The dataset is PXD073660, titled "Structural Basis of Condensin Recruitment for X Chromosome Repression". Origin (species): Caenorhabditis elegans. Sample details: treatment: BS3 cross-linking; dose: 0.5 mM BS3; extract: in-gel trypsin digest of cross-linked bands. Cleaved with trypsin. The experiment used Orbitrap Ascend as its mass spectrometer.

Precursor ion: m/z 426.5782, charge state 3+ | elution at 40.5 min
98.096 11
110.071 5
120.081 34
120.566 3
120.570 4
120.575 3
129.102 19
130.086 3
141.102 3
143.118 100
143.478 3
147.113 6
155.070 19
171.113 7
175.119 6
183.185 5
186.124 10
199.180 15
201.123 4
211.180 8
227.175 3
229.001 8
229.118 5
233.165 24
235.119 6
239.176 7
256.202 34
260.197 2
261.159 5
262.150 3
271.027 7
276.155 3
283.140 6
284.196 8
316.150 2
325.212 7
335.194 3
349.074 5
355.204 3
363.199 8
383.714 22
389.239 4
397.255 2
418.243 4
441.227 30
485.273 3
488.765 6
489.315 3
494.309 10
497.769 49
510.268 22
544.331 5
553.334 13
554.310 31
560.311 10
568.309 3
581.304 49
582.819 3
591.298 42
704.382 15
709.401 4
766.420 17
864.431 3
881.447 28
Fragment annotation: 143.118 -> a1, 497.769 -> y9^2+, 581.304 -> y5, 120.081 -> immonium F, 256.202 -> a2, 554.310 -> y10^2+, 441.227 -> y8^2+, 881.447 -> y8, 510.268 -> y4, 383.714 -> y7^2+, 766.420 -> y7, 199.180 -> int LI-CO, 186.124 -> int GK, 284.196 -> b2, 363.199 -> y3, 171.113 -> b1, 175.119 -> y1, 488.765 -> y9-H2O^2+, 229.118 -> int ID, 709.401 -> y6, 201.123 -> int ID-CO, 355.204 -> y6^2+, 227.175 -> int LI, 262.150 -> y2
Peptide candidates:
#1 (cam)-ILIDGKAFTSR: 0.85
Mods: carbamidomethylation on the N-terminus
Elemental formula: C57H96N16O17
Monoisotopic mass: 1276.7139 Da
Mass error: -0.9 ppm
Source protein: Mitotic chromosome and X-chromosome-associated protein mix-1 (mix-1, Q09591)
Neutral mass: 1276.713 Da